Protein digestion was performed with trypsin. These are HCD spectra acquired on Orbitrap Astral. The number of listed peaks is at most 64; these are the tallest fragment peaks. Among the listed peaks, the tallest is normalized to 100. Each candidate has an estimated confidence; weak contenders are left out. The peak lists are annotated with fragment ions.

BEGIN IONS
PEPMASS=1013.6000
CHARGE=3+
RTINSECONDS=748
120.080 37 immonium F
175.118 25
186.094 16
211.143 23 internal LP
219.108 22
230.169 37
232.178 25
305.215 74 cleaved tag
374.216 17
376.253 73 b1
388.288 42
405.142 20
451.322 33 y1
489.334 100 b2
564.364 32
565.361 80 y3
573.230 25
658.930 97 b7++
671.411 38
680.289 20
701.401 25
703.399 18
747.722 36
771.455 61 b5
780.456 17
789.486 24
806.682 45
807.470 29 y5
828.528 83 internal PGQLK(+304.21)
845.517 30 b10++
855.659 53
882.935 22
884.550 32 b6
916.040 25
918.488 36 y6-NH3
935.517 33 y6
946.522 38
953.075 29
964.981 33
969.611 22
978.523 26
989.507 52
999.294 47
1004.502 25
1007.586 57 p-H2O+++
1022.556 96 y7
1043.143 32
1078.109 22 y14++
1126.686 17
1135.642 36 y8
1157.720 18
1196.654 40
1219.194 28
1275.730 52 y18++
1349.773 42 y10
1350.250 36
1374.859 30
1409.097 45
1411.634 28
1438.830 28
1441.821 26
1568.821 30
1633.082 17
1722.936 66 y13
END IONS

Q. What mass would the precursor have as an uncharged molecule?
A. 3037.778 Da, which is the difference m/z − 1.00728 multiplied by 3.

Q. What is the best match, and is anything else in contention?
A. (+304.21)-ALPGQLK(+304.21)PFETLLSQNQGGK(+304.21)
P(correct): 99%